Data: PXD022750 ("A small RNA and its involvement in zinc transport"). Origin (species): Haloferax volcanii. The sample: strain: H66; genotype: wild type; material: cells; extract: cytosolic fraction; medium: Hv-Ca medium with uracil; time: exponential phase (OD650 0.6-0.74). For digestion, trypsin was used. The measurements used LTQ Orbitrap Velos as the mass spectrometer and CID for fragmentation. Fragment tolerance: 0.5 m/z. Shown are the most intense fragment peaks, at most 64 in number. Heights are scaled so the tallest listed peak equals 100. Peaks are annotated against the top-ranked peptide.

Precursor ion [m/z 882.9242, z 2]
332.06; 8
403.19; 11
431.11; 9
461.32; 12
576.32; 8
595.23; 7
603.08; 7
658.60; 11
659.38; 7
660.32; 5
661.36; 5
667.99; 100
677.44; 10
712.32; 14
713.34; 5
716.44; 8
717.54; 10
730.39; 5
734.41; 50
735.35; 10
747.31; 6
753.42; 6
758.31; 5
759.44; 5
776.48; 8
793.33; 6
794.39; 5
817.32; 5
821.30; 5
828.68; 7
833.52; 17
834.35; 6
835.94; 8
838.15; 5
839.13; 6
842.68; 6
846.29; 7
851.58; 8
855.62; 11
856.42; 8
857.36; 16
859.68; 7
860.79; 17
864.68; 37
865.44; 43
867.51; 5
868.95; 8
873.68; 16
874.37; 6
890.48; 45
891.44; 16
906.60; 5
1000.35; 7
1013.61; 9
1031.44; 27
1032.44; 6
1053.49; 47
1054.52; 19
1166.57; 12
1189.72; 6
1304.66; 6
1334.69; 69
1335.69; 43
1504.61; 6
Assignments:
ion	m/z
y5	461.32
y6 +D	576.32
y7 +T	677.44
y8 +G	734.41
y9 +V	833.52
y10 +G	890.48
y11 +Y	1053.49
y12 +L	1166.57
y14 +PA	1334.69
y14++	667.99
y15++ +V	717.54
b3 +SED	332.06
b4 +V	431.11
b7 +PAL	712.32
b10 +YGV	1031.44
b12 +GT	1189.72
b13 +D	1304.66
y8-H2O	716.44
b8-H2O	857.36
b10-H2O	1013.61
a4	403.19
b7 13C	713.34
y8 13C	735.35
y9 13C	834.35
y10 13C	891.44
b10 13C	1032.44
y11 13C	1054.52
y14 13C	1335.69
Top hit: SEDVPALYGVGTDGAASR, 99%
Mods: none
Calculated monoisotopic mass: 1763.8326 Da
Cleavages seen: 10 of 17
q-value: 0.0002
Observed mass: 1763.834 Da